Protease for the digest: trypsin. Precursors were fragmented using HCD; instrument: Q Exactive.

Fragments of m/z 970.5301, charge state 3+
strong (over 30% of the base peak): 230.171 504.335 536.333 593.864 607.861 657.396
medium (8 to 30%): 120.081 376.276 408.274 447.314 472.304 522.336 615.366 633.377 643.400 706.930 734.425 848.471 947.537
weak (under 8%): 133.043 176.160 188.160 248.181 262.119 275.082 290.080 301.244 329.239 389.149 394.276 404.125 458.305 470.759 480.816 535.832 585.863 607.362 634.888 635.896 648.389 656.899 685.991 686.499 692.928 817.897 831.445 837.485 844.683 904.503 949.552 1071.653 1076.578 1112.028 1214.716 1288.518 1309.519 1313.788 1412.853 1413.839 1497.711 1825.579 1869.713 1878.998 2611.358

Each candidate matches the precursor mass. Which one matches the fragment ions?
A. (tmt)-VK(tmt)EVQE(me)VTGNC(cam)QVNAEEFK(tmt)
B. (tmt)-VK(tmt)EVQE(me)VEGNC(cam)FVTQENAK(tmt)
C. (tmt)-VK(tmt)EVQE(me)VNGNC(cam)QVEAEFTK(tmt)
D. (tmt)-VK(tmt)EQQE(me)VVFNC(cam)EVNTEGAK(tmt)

Best fit: D
b and y ions matched: 4 for A, 6 for B, 4 for C and 22 for D.

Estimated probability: 90%
Ions assigned:
ion	m/z
immonium F	120.081
immonium C(cam)	133.043
tag ion	230.171
int(FN)	262.119
int(NC(cam))	275.082
int(C(cam)E)	290.080
a1	301.244
b1	329.239
y1	376.276
int(C(cam)EV)	389.149
int(NC(cam)E)	404.125
b3^2+	408.274
y2	447.314
b4^2+	472.304
y3	504.335
b5^2+	536.333
b6^2+	607.861
y4-H2O	615.366
y4	633.377
b7-H2O^2+	648.389
b7^2+	657.396
b2	686.499
b8^2+	706.930
y5	734.425
y6-NH3	831.445
b10^2+	837.485
y6	848.471
y7	947.537
b5	1071.653
y8	1076.578
b6	1214.716
b7	1313.788
b8	1412.853
y11	1497.711